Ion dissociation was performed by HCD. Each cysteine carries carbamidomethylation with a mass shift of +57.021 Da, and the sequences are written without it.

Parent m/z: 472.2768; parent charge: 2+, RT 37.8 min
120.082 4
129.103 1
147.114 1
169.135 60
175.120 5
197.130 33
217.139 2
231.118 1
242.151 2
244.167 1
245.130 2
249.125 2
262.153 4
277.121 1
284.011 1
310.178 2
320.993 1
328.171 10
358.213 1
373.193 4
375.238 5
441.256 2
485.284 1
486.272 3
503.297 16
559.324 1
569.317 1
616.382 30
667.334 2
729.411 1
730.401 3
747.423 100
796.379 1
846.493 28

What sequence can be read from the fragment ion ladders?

Converting the precursor at m/z 472.2768 (2+) to neutral mass gives 942.539 Da.

Start at 19.018 (water plus a proton) and follow the y series from the C-terminus:
y1 175.120: +156.102 = R
y2 262.153: +87.033 = S
y3 375.238: +113.085 = L/I
y4 503.297: +128.059 = Q
y5 616.382: +113.085 = L/I
y6 747.423: +131.041 = M
y7 846.493: +99.070 = V
From the last y ion to the intact peptide (MH+): 97.05 = P

b series, read from the N-terminus, beginning at a proton (1.007):
b2 197.130: +196.123 = a gap (could be P + V, in either order)
b3 328.171: +131.041 = M
b4 441.256: +113.085 = L/I
b5 569.317: +128.061 = Q
Between the last b ion and the whole peptide (MH+ - H2O): 356.22 = residues left unassigned

Peptide matched to the spectrum: PVMLQISR, computed mass 942.532 Da. Caveat: nothing in these steps tells L from I.

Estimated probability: 99%
Ion assignments: 175.120: y1, 262.153: y2, 375.238: y3, 503.297: y4, 616.382: y5, 747.423: y6, 846.493: y7, 197.130: b2, 328.171: b3, 441.256: b4, 569.317: b5, 358.213: y3-NH3, 485.284: y4-H2O, 486.272: y4-NH3, 729.411: y6-H2O, 730.401: y6-NH3, 169.135: a2, 231.118: int VM, 242.151: int LQ, 373.193: int MLQ